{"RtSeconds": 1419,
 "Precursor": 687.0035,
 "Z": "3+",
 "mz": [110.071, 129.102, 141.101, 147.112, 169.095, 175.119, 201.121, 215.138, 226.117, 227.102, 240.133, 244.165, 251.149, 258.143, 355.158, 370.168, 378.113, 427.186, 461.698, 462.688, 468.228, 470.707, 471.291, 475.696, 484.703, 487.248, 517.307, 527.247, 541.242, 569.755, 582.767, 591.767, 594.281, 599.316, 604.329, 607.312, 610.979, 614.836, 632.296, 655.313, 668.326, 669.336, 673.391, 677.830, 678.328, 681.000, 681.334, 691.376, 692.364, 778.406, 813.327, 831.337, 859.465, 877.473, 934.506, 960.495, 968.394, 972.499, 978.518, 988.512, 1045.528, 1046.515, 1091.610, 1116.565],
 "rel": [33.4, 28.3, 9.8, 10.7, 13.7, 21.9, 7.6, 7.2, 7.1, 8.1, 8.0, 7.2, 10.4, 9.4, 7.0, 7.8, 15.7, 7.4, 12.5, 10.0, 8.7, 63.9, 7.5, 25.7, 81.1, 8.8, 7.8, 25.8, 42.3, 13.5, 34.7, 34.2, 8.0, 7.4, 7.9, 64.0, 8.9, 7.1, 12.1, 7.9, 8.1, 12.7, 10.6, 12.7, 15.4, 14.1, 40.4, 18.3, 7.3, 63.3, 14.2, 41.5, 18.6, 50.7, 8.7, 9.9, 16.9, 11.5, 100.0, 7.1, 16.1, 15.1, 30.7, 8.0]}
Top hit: NDC(cam)RSPTHLTVSSTNTLR (high)
PTMs: carbamidomethylation on C3 | Formula: C82H139N29O31S | Calculated mass: 2057.9913 Da | Error: -1.3 ppm | Explained intensity: 58% | Backbone bonds with an ion: 8 of 17
Fragment annotation:
ion	m/z
Imm-H	110.071
y1	175.119
internal-TV	201.121
internal-LT	215.138
internal-HL	251.149
b8-H2O++	475.696
b8++	484.703
b9++	541.242
b10-H2O++	582.767
b10++	591.767
y5	604.329
y11++	614.836
b11-H2O++	632.296
p-H2O+++	681.000
p-NH3+++	681.334
y6	691.376
y7	778.406
b7-H2O	813.327
b7	831.337
y8-H2O	859.465
y8	877.473
y9-H2O	960.495
b8	968.394
y9	978.518
y10	1091.610

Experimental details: Recorded for this sample: run type: standard. Fragmentation type: HCD. Sample: chemically synthesised peptides.